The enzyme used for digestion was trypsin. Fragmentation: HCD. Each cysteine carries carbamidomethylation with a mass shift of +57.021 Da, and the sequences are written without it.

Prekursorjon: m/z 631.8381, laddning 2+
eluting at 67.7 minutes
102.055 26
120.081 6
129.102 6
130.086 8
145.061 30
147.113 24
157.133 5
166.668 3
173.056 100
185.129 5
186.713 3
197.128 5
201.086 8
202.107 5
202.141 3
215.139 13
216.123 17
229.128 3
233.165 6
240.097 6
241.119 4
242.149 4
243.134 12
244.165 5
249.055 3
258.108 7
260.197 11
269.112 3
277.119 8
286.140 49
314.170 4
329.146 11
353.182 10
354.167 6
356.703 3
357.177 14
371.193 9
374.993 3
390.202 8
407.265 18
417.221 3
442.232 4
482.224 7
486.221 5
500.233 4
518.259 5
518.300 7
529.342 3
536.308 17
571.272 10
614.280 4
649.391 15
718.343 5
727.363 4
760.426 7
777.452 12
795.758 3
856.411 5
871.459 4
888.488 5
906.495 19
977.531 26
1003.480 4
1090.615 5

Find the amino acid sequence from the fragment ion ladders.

The neutral mass calculated from the precursor m/z 631.8381 and charge 2+ is 1261.662 Da.

From the C-terminus, the y series, with water plus one proton (19.018) as its origin:
y1 147.113: +128.095 = K
y2 260.197: +113.084 = L/I
y3 407.265: +147.068 = F
y4 536.308: +129.043 = E
y5 649.391: +113.083 = L/I
y6 777.452: +128.061 = Q
y7 906.495: +129.043 = E
y8 977.531: +71.036 = A
y9 1090.615: +113.084 = L/I
Gap from the last y ion to MH+: 172.05 = tentatively D + G, order unknown

b fragments, read from the N-terminus, starting with one proton (1.007):
b(n) 173.056: +172.049 = tentatively D + G, order unknown
b(n) 286.140: +113.084 = L/I
b(n) 357.177: +71.037 = A
b(n) 486.221: +129.044 = E
b(n) 614.280: +128.059 = Q
b(n) 727.363: +113.083 = L/I
b(n) 856.411: +129.048 = E
b(n) 1003.480: +147.069 = F
Delta (MH+ - H2O - last b): 241.18 = tentatively K + L/I, order unknown

What the steps support is [172.049 Da]LAEQLEFLK; they leave the rest open. L = Leu or Ile.

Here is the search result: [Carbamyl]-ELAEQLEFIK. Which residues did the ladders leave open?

- [Carbamyl]-E: calculated 172.048, observed 172.049
Its calculated mass is 1261.655 Da, and the precursor gives 1261.662.

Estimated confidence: 0.99
Assignments: 173.06 b1; 286.14 b2; 145.06 a1; 102.06 imm. E; 977.53 y8; 147.11 y1; 906.50 y7; 407.27 y3; 536.31 y4; 649.39 y5; 357.18 b3; 215.14 LE-CO internal; 243.13 LE internal; 777.45 y6; 329.15 AEQ internal; 260.20 y2; 353.18 EQL-H2O internal; 371.19 EQL internal; 201.09 AE internal; 130.09 y1-NH3; 390.20 LEF internal; 277.12 EF internal; 518.30 y4-H2O; 760.43 y6-NH3; 258.11 EQ internal; 240.10 EQ-H2O internal; 120.08 imm. F; 129.10 y1-H2O; 1090.62 y9; 157.13 LA-CO internal; 888.49 y7-H2O; 856.41 b7; 518.26 QLEF internal; 486.22 b4; 185.13 LA internal; 1003.48 b8; 442.23 LAEQ internal; 500.23 EQLE internal; 727.36 b6; 314.17 LAE internal; 614.28 b5; 242.15 QL internal